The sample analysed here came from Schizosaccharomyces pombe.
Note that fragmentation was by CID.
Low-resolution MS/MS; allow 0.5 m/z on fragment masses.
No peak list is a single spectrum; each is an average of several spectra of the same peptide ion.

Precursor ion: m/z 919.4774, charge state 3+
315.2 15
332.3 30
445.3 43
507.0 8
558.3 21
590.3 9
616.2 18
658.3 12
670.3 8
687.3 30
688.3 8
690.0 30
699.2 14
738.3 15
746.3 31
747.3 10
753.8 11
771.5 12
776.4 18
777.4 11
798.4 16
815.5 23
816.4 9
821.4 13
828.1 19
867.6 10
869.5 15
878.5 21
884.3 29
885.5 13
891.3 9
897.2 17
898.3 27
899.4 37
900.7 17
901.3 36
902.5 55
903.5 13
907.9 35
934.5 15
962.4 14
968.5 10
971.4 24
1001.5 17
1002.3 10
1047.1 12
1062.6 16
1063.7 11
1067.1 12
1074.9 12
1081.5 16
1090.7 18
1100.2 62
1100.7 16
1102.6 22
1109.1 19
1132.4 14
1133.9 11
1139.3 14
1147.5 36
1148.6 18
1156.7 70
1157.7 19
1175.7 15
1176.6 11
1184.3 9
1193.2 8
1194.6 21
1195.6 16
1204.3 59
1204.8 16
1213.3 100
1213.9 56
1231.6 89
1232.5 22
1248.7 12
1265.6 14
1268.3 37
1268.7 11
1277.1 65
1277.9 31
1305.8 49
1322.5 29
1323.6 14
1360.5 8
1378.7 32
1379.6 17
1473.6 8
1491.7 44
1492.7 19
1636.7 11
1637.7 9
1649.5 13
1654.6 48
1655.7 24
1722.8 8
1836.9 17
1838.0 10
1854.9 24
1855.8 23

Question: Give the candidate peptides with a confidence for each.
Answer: M(ox)QSVQSVDQLVFLYTVSQELLQGK
Match probability: 99%

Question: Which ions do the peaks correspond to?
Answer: y3-NH3 315.2; y3 332.3; y4 445.3; y5 558.3; b5 590.3; y6-NH3 670.3; y6 687.3; y6 isotope 688.3; y12++ or b12++ 690.0; b13++ 746.3; b7 776.4; b7 isotope 777.4; y7-NH3 798.4; y7 815.5; y7 isotope 816.4; b14++ 828.1; y15++ or b15-H2O++ 869.5; b15++ 878.5; b8 891.3; y8 902.5; y8 isotope 903.5; b17++ 971.4; y9 1001.5; b19++ 1100.2; y10 1102.6; b10 1132.4; b20++ 1156.7; b21-H2O++ 1204.3; b21++ 1213.3; b11 1231.6; b11 isotope 1232.5; y11-NH3 1248.7; y11 1265.6; b22-H2O++ 1268.3; b22++ 1277.1; y12 or b12 1378.7; b13-H2O 1473.6; b13 1491.7; b13 isotope 1492.7; b14 1654.6; b14 isotope 1655.7; b16-H2O 1836.9; b16-H2O isotope 1838.0; b16 1854.9; b16 isotope 1855.8